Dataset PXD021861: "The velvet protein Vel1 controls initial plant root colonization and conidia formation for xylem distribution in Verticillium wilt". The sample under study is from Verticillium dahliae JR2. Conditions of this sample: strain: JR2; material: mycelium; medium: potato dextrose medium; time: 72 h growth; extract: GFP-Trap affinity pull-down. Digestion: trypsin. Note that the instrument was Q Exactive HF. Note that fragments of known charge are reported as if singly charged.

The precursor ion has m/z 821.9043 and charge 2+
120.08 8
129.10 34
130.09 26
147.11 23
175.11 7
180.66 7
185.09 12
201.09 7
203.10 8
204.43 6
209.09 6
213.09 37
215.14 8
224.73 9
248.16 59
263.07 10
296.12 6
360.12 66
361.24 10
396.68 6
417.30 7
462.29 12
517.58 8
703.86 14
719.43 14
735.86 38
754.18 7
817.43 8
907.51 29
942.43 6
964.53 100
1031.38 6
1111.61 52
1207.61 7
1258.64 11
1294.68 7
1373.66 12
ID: ATPDM(ox)FGSTGSITITK - secure, 99%
Modifications: oxidation on M5
Calculated mass: 1641.7920 Da
Error: +1.3 ppm
Matched intensity: 75%
Cleavages seen: 10 of 15
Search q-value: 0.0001
Observed mass: 1641.794 Da
Annotated peaks:
imm(F): 120.08
y1-H2O: 129.10
y1-NH3: 130.09
y1: 147.11
PD-CO internal: 185.09
PD internal: 213.09
IT internal: 215.14
y2: 248.16
DM(ox) internal: 263.07
PDM(ox) internal: 360.12
y3: 361.24
y4: 462.29
y14-CH4SO 2+: 703.86
y7: 719.43
y14 2+: 735.86
y9: 907.51
y10: 964.53
y12: 1258.64
y13: 1373.66